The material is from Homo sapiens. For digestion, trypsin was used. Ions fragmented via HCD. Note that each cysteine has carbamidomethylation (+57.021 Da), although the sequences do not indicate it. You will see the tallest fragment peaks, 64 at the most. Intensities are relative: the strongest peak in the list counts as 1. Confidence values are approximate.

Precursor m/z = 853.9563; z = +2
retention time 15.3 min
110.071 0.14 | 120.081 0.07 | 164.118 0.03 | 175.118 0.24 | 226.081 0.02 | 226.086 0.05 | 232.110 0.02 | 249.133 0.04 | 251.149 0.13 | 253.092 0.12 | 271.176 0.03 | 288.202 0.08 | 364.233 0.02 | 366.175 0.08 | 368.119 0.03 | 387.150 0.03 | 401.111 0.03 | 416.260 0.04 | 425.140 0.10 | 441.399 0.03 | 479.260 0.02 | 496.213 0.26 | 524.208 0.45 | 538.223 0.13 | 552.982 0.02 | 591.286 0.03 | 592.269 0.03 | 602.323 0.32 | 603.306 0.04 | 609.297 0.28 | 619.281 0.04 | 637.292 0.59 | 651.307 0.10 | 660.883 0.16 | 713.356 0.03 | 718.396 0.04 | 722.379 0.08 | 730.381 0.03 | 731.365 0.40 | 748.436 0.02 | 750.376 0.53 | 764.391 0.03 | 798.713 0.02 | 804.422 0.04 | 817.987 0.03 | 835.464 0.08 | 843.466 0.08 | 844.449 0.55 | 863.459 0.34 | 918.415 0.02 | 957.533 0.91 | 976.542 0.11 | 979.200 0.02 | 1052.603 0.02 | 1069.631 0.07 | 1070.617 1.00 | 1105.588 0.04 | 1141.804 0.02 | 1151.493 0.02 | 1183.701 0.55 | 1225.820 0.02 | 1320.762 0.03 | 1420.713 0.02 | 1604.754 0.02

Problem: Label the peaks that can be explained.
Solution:
110.071	immonium H
175.118	y1
251.149	int. HL
253.092	int. DH
271.176	y2-NH3
288.202	y2
364.233	int. HLL
366.175	int. DHL
368.119	int. DDH
387.150	b4
416.260	y3
425.140	int. GDDH
479.260	int. DHLL
496.213	a5
524.208	b5
602.323	y5
609.297	a6
619.281	b6-H2O
637.292	b6
660.883	y11(2+)
713.356	y6-H2O
718.396	y12(2+)
722.379	a7
731.365	y6
750.376	b7
804.422	y14(2+)
835.464	a8
844.449	y7
863.459	b8
957.533	y8
976.542	b9
1052.603	y9-H2O
1070.617	y9
1105.588	b10
1183.701	y10
1320.762	y11

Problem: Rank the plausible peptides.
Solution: {"VGDDHLLLLQ[Deamidated]GEQLR": "confident"}

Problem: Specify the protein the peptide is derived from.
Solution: Kallikrein-10 (KLK10, O43240), residues 96 to 110.

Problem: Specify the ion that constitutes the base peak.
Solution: Ion: y9. m/z: 1070.617. Corresponds to the last 9 residues (LLLQGEQLR), charge 1+.